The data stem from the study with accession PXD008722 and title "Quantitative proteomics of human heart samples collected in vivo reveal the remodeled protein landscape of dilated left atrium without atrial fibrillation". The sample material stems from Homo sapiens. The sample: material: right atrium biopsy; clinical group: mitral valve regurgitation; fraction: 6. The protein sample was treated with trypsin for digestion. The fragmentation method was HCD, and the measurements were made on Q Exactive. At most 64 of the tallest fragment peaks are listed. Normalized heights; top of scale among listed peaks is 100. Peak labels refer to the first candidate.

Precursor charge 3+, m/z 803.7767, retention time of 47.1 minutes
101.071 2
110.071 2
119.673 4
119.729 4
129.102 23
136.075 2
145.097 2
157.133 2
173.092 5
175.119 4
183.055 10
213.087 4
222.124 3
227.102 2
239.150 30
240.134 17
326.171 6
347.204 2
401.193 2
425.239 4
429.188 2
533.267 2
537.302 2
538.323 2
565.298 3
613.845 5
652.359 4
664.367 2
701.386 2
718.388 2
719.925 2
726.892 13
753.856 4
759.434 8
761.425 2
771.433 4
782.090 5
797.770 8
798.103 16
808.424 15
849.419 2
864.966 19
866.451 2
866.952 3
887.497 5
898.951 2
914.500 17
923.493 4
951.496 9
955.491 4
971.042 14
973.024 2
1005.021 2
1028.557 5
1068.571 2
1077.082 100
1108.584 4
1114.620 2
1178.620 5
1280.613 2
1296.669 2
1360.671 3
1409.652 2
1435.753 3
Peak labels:
y19^2	1077.082
b2-H2O	239.150
y15^2	864.966
b2-NH3	240.134
y16^2	914.500
precursor-NH3^3	798.103
y14^2	808.424
y17^2	971.042
y13^2	726.892
precursor-H2O^3	797.770
internal PDI	326.171
y11^2	613.845
internal TA	173.092
y18^2	1028.557
y1	175.119
internal PD	213.087
internal PDIV	425.239
y13-NH3	1435.753
b5-NH3	565.298
y5	533.267
internal TA-CO	145.097
y19^3	718.388
y3	347.204
internal PE	227.102
internal PDIVL	538.323
b6-NH3	664.367
Y immonium	136.075
y19-NH3^2	1068.571
a1	101.071
internal PDIVLY	701.386
Putative peptide: QKPDIVLYPEPVRVLEGETAR - 0.99
Modifications: none
Mass error: +0.8 ppm
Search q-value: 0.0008
Source protein: Titin (TTN, Q8WZ42)
Protein's organism: Homo sapiens